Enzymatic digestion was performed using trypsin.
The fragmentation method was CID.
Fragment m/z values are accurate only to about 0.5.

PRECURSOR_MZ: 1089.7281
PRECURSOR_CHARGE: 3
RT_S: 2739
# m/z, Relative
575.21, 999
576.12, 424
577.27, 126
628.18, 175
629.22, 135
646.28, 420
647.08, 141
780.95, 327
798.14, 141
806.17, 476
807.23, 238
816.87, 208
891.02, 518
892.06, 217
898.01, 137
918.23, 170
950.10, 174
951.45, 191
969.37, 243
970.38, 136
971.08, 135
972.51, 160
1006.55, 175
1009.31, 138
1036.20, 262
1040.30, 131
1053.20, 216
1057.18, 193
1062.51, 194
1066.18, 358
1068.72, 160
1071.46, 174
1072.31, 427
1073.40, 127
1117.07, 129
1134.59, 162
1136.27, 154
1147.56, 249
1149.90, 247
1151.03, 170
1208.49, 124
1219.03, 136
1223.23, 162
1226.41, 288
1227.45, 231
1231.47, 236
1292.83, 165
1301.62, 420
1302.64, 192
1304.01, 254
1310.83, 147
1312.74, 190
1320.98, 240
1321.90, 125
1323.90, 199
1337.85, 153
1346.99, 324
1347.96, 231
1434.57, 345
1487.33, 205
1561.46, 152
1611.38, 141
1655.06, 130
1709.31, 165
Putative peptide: GSPC(cam)PEGMC(cam)C(cam)STYGYC(cam)GSTDAYC(cam)APGNC(cam)K
Certainty: 90%
Molecular formula: C129H191N37O49S7 | Monoisotopic mass: 3266.1636 Da | Share of listed intensity explained: 45% | Backbone bonds with an ion: 13 of 28 | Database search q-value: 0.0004 | Precursor neutral mass: 3266.162 Da | Residues the ladder does not order: G1-E6, G7-M8, G14-Y15, C16-S18, T19-D20, P25-K29
Peaks accounted for:
575.21,y5
891.02,y16^2+
806.17,y7
576.12,y5 M+1
646.28,y6
1066.18,y19^2+
780.95,y14^2+
1346.99,b24^2+
1226.41,y21^2+
1149.90,b21^2+
969.37,y8
807.23,y7 M+1
1231.47,b22^2+
1487.33,b13
1006.55,b18^2+
628.18,b6
1223.23,b11
972.51,y17^2+
1136.27,b10
647.08,y6 M+1
970.38,y8 M+1
1040.30,y9